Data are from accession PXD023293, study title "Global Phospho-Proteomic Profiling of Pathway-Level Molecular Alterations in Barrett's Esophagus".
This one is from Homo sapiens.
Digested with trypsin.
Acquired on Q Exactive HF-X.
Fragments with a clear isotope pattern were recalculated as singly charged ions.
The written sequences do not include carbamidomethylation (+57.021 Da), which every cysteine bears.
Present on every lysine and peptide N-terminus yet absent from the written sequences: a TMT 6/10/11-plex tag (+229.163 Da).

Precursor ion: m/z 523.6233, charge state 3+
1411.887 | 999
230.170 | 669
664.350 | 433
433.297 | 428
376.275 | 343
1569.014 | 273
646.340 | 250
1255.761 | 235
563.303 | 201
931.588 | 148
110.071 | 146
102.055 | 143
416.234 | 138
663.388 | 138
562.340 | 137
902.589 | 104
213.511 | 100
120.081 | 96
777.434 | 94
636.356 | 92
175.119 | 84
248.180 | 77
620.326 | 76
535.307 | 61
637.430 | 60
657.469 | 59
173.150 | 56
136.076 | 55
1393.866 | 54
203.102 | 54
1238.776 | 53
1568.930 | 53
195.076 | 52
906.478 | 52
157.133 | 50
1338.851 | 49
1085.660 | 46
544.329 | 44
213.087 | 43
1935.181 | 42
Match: GEFTIETEGK
Posterior probability: 0.99
Other possibilities: none close
Modifications: only the fixed ones; Error: -1.2 ppm; Explained intensity: 53%; Bond coverage: 8 of 9; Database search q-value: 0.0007; Protein: Glycine--tRNA ligase (GARS1, P41250); Location: 538-547; Stretches of unproven order: G1-E2
Peak identities: 102.055: Imm-E, 120.081: Imm-F, 230.170: whole tag, 376.275: y1, 416.234: b2, 433.297: y2, 535.307: a3, 544.329: y3-H2O, 562.340: y3, 563.303: b3, 636.356: a4, 646.340: b4-H2O, 663.388: y4, 664.350: b4, 777.434: b5, 906.478: b6